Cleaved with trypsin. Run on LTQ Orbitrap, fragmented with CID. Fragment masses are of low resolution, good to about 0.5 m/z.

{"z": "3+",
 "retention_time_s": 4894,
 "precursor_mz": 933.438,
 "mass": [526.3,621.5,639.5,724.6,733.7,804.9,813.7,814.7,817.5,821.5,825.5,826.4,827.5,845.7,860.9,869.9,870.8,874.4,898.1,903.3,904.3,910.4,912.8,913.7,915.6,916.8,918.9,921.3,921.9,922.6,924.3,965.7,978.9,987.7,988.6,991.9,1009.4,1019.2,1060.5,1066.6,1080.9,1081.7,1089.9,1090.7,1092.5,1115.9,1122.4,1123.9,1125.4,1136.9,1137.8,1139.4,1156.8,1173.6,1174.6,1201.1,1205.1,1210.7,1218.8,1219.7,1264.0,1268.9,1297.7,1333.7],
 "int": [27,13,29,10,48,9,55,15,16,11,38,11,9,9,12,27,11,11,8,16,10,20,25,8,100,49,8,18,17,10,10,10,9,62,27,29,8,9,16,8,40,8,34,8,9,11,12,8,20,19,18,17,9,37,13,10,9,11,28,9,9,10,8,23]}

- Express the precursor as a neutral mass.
  2797.292 Da, where the mass equals 3 times (m/z − 1.00728).

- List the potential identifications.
  SSSGAC[+57.0215]APVGWLC[+57.0215]PASASNLWLYTSR
ID confidence: secure

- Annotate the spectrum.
  526.3: y4; 621.5: y5-H2O; 639.5: y5; 733.7: y13++; 813.7: y14++; 817.5: b9; 825.5: y6; 826.4: y6 iso1; 874.4: b10; 987.7: b20++; 991.9: y17++; 1060.5: b11; 1089.9: y19++; 1125.4: y20++; 1173.6: b12; 1174.6: b12 iso1; 1205.1: y21++; 1210.7: y10; 1218.8: b23++; 1297.7: y11; 1333.7: b13

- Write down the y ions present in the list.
  y4, y5, y6, y10, y11, y13, y14, y17, y19, y20 and y21.

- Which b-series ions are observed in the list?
  b9, b10, b11, b12, b13, b20 and b23.